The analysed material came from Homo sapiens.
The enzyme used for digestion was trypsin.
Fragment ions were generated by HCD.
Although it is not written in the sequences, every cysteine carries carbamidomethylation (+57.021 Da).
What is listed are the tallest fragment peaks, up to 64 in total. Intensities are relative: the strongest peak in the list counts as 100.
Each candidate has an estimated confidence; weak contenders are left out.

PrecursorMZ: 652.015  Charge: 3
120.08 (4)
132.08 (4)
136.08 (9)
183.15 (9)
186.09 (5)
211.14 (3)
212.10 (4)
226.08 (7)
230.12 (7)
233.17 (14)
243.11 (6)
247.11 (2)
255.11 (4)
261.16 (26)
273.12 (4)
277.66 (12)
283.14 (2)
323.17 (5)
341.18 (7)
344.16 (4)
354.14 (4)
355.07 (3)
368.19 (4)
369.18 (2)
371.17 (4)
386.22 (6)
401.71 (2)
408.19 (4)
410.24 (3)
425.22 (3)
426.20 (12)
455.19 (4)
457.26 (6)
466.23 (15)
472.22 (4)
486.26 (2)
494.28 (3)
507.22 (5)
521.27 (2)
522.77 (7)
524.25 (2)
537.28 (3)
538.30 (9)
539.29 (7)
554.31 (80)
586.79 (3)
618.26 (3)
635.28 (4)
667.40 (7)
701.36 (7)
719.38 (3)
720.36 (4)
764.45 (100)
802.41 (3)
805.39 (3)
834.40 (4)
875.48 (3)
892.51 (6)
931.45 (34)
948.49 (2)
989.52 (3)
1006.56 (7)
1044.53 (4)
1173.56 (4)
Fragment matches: {"y4": 386.22, "y5 +A": 457.26, "y6 +P": 554.31, "y6^2": 277.66, "y7 +L": 667.40, "y8 +P": 764.45, "y9 +Q": 892.51, "y10 +N": 1006.56, "b2 +QG": 186.09, "b3 +S": 273.12, "b7": 719.38, "b9 +TQ": 948.49, "y6-NH3": 537.28, "y9-NH3": 875.48, "y10-NH3": 989.52, "b3-H2O": 255.11, "b4-H2O": 368.19, "b4-NH3": 369.18, "b5-H2O": 425.22, "b5-NH3": 426.20, "b6-H2O": 538.30, "b6-NH3": 539.29, "b7-H2O": 701.36, "b8-H2O": 802.41, "b9-NH3": 931.45, "b10-H2O": 1044.53, "b11-NH3": 1173.56, "PL-CO internal": 183.15, "PL internal": 211.14, "GGP internal": 212.10, "TQ internal": 230.12, "QN internal": 243.11, "PAGG internal": 283.14, "TQN internal": 344.16, "QNQ internal": 371.17, "TQNQ internal": 472.22, "immonium Y": 136.08}
Putative peptide: QGSIGLYTQNQPLPAGGPR
Match probability: 0.99
Lower-ranked matches: -
Modifications: none
Formula: C85H136N26O27
Calculated mass: 1953.0068 Da
Explained intensity: 73%
Backbone bonds with an ion: 10 of 18
Protein: Mediator of RNA polymerase II transcription subunit 12 (MED12, Q93074)
Species: Homo sapiens
Neutral mass: 1953.023 Da